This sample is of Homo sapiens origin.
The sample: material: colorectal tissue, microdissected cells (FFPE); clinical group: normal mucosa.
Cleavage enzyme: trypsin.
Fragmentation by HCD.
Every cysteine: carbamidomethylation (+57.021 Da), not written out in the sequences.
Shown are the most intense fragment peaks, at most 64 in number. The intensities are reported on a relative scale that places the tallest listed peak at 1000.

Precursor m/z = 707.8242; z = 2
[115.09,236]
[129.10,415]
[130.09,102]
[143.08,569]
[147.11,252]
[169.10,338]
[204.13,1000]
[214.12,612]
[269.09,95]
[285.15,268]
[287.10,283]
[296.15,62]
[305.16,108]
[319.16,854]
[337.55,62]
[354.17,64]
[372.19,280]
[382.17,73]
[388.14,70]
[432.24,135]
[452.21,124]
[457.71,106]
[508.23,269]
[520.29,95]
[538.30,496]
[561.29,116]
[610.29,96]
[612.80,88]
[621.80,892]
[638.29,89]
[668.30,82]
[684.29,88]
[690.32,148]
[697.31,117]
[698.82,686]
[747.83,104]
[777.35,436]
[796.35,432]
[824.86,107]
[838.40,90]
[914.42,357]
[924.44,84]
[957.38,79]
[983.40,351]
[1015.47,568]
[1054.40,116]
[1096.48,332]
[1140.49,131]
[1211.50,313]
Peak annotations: y1 +K (147.11), y2 +G (204.13), y3 +N(deam) (319.16), y4 +I (432.24), y5 +E (561.29), y6 +E (690.32), y7 +S (777.35), y8 +H (914.42), y8^2 (457.71), y9 +T (1015.47), y9^2 (508.23), y12^2 +GGI (621.80), b4 (287.10), b7 +ITH (638.29), b10 +SEE (983.40), b11 +I (1096.48), b12 +N(deam) (1211.50), y1-H2O (129.10), y1-NH3 (130.09), y12-H2O^2 (612.80), b4-H2O (269.09), b5-H2O (382.17), a7 (610.29), precursor-H2O^2 (698.82)
Match: GDGGITHSEEIN(deam)GK
P(correct): 0.99
Formula: C57H91N17O25
Monoisotopic mass: 1413.6372 Da
Precursor error: -2.4 ppm
Matched intensity: 63%
Protein match: Breast carcinoma-amplified sequence 1 (BCAS1, O75363)
Position in protein: 454-467
Protein's organism: Homo sapiens
Measured neutral mass: 1413.634 Da
Residues whose order the peaks leave open: G1-D2